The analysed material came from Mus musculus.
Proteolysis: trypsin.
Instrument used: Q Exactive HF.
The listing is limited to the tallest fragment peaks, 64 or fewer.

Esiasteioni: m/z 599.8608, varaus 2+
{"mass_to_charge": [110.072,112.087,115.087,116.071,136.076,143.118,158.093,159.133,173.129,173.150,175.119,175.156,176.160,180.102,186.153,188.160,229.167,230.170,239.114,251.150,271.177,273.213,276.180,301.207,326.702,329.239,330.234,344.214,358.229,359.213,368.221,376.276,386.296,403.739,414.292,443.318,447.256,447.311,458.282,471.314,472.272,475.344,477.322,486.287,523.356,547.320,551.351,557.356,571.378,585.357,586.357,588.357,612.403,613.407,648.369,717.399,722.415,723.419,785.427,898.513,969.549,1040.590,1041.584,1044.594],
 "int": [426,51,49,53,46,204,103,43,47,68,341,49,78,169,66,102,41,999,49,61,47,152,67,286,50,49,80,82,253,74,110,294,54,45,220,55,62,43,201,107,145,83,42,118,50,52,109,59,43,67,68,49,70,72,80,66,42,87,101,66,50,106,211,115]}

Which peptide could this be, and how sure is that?
[TMT6plex]-ALHTTASLR
Estimated confidence: almost certain

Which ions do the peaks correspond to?
H immonium at 110.072, R-NH3 immonium at 112.087, y1-NH3 at 158.093, y1 at 175.119, tag ion at 230.170, y2-NH3 at 271.177, a1 at 273.213, b1 at 301.207, b4++ at 326.702, b5-H2O++ at 368.221, a2 at 386.296, b6-H2O++ at 403.739, b2 at 414.292, b7-H2O++ at 447.256, a3 at 523.356, y5 at 547.320, b3 at 551.351, y6 at 648.369, y7 at 785.427, y8 at 898.513

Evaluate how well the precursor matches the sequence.
Theoretical m/z = 599.8589, thus error = +3.2 ppm.

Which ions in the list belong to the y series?
y1, y5, y6, y7 and y8.

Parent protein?
OX-2 membrane glycoprotein (Cd200, O54901), residues 42 to 50.